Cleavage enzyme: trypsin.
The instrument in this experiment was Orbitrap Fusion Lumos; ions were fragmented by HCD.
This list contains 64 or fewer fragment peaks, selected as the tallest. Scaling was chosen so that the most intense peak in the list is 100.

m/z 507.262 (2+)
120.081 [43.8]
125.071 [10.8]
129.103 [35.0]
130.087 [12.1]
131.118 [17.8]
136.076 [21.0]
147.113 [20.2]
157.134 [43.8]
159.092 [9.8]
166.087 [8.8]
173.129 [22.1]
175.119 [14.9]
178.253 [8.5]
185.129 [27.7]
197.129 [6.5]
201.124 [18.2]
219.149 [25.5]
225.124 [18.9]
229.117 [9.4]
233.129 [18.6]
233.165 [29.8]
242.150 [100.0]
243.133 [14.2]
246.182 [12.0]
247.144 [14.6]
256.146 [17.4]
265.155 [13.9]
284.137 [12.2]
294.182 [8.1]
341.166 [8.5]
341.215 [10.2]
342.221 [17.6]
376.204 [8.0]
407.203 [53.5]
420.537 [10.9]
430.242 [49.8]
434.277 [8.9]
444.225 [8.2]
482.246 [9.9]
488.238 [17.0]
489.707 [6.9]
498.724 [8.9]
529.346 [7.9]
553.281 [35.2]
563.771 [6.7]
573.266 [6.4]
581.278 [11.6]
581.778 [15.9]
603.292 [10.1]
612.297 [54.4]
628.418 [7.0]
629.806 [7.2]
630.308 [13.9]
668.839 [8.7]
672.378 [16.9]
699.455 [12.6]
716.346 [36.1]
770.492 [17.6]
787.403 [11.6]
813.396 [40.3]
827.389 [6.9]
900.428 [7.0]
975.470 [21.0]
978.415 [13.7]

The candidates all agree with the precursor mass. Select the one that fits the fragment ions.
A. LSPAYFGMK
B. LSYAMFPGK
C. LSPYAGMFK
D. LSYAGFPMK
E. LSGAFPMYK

C, LSPYAGMFK.

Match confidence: 99%
Assigned peaks: 120.081: immonium F, 129.103: y1-H2O, 130.087: y1-NH3, 136.076: immonium Y, 147.113: y1, 173.129: a2, 201.124: b2, 294.182: y2, 407.203: y7^2+, 482.246: y4, 553.281: y5, 716.346: y6, 813.396: y7, 900.428: y8
Probable co-eluting peptide: FLPWGMDGGKPGTR/3 at m/z 506.92, with 175.119: y1, 430.242: y4, 672.378: y7, 787.403: y8, 975.470: y10